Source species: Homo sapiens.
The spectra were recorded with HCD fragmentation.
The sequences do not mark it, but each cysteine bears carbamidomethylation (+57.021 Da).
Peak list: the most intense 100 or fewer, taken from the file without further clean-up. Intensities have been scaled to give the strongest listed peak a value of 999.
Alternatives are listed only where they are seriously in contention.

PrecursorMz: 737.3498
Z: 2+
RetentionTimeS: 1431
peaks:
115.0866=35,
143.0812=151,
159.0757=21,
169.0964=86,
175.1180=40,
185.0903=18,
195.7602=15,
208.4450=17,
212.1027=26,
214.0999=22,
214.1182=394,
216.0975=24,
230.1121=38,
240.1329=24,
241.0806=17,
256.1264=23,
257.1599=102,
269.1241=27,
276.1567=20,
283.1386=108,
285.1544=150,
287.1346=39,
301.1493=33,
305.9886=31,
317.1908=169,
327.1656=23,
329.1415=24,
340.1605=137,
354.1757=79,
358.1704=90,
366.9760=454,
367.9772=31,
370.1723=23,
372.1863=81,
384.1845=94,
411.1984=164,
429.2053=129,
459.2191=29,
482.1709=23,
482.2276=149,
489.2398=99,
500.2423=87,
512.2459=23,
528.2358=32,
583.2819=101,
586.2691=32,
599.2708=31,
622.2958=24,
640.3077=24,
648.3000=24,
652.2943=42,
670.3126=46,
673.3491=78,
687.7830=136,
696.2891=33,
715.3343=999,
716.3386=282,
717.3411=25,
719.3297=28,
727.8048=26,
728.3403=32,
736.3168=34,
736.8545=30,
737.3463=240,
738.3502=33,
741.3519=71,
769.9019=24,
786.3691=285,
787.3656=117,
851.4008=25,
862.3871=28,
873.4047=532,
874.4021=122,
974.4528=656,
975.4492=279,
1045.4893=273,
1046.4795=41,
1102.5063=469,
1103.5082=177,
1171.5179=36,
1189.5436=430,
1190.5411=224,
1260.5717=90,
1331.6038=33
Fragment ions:
y(1) +R 175.1180
y(3) +AA 317.1908
y(5) +GD 489.2398
y(7) +PE 715.3343
y(8) +A 786.3691
y(9) +S 873.4047
y(10) +T 974.4528
y(11) +A 1045.4893
y(12) +G 1102.5063
y(13) +S 1189.5436
y(14) +A 1260.5717
y(15) +A 1331.6038
b(2) +AA 143.0812
b(3) +A 214.1182
b(4) +A 285.1544
b(5) +S 372.1863
b(6) +G 429.2053
b(7) +A 500.2423
y(13)-H2O 1171.5179
y(13)-H2O^2+ 586.2691
b(5)-H2O 354.1757
b(6)-H2O 411.1984
b(7)-H2O 482.2276
b(8)-H2O 583.2819
b(9)-H2O 670.3126
b(10)-H2O 741.3519
a(2) 115.0866
a(4) 257.1599
prec-H2O^2+ 728.3403
prec^2+ 737.3463
internal AS 159.0757
internal AP 169.0964
internal AAS-H2O 212.1027
internal ASG 216.0975
internal AAS 230.1121
internal SAP 256.1264
internal AASG 287.1346
internal AAAS 301.1493
y(7) M+1 716.3386
y(7) M+2 717.3411
y(8) M+1 787.3656
y(9) M+1 874.4021
y(10) M+1 975.4492
y(12) M+1 1103.5082
y(13) M+1 1190.5411
Putative peptide: AAAASGATSAPEGDAAR
Match confidence: 0.99
Modified residues: none; Calculated mass: 1472.6855 Da; Explained intensity: 80%; Cleavages seen: 12 of 16; Protein: CaM kinase-like vesicle-associated protein (CAMKV, Q8NCB2); Order not fixed by the main ion series: P11-E12, G13-D14